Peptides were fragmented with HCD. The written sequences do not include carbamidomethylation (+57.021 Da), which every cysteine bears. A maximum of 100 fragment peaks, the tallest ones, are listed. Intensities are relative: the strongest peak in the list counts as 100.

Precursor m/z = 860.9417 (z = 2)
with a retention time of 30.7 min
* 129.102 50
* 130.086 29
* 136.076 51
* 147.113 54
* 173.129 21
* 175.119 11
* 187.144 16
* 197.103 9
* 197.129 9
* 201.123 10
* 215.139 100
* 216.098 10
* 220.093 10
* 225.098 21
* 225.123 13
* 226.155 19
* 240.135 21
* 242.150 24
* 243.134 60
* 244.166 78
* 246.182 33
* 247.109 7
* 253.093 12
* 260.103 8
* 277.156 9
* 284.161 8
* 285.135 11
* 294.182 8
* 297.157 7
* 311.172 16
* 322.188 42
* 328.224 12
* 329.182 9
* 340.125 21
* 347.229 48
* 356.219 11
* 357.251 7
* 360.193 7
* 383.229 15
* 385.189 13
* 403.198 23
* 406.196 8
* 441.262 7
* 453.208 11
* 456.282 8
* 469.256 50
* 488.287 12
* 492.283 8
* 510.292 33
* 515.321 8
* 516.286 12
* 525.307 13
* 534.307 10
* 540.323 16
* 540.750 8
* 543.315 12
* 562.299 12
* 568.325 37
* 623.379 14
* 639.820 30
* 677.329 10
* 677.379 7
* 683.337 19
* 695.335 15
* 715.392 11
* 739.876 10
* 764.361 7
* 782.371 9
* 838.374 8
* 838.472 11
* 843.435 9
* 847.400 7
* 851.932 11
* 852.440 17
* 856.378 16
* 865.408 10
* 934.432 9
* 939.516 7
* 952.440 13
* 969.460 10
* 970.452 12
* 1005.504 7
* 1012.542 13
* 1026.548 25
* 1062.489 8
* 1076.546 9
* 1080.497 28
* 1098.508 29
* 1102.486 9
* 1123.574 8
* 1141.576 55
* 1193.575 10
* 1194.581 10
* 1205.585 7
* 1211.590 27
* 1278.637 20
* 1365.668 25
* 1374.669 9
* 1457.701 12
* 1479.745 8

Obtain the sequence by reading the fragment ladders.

In neutral form, the 2+ precursor at m/z 860.9417 has a mass of 1719.869 Da.

From the C-terminus, the y series, with water plus one proton (19.018) as its origin:
y1 147.113: +128.095 = K
y2 246.182: +99.069 = V
y3 347.229: +101.047 = T
y4 510.292: +163.063 = Y
y5 623.379: +113.087 = L/I
y7 838.472: +215.093 = a mass that would fit N + T, or Q + S
y8 939.516: +101.044 = T
y9 1026.548: +87.032 = S
y10 1141.576: +115.028 = D
y11 1278.637: +137.061 = H
y12 1365.668: +87.031 = S
MH+ exceeds the last y ion by 355.21, corresponding to unidentified residues

b series (read from the N-terminus; start 1.007, a proton):
b2 243.134: +242.127 = a mass that would fit E + L/I, or K + N
b3 356.219: +113.085 = L/I
b(n) 695.335: +339.116 = unidentified residues
b(n) 782.371: +87.036 = S
b(n) 970.452: +188.081 = a mass that would fit G + M, or S + T
b(n) 1098.508: +128.056 = Q
b(n) 1211.590: +113.082 = L/I

From b 970.452, y 838.472 and the neutral mass: 87.04 = S

Sequence with mass gaps: [242.127]LSHDSTSQLYTVK. L stands for leucine or isoleucine, which have the same mass.

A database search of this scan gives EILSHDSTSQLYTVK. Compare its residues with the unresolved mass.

242.127: EI, 242.127 by calculation
The peptide's calculated mass is 1719.868 Da.

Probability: 0.99
Identified fragments: 129.102 [y1-H2O], 130.086 [y1-NH3], 136.076 [Imm-Y], 147.113 [y1], 173.129 [internal-LS-CO], 197.103 [internal-SH-CO], 201.123 [internal-LS], 215.139 [a2], 216.098 [internal-SQ], 225.098 [internal-SH], 225.123 [b2-H2O], 242.150 [internal-QL], 243.134 [b2], 246.182 [y2], 253.093 [internal-HD], 277.156 [internal-LY], 311.172 [internal-SQL-H2O], 328.224 [a3], 329.182 [internal-SQL], 340.125 [internal-SHD], 347.229 [y3], 356.219 [b3], 453.208 [internal-LSHD], 492.283 [y4-H2O], 510.292 [y4], 540.750 [b10-H2O++], 562.299 [b5-H2O], 623.379 [y5], 639.820 [y11++], 677.329 [b6-H2O], 683.337 [y12++], 695.335 [b6], 739.876 [y13++], 764.361 [b7-H2O], 782.371 [b7], 838.472 [y7], 851.932 [p-H2O++], 852.440 [p-H2O++ M+1], 865.408 [b8-H2O], 939.516 [y8], 952.440 [b9-H2O], 970.452 [b9], 1026.548 [y9], 1080.497 [b10-H2O], 1098.508 [b10], 1123.574 [y10-H2O], 1141.576 [y10], 1193.575 [b11-H2O], 1194.581 [b11-H2O M+1], 1211.590 [b11], 1278.637 [y11], 1365.668 [y12], 1457.701 [b13-H2O]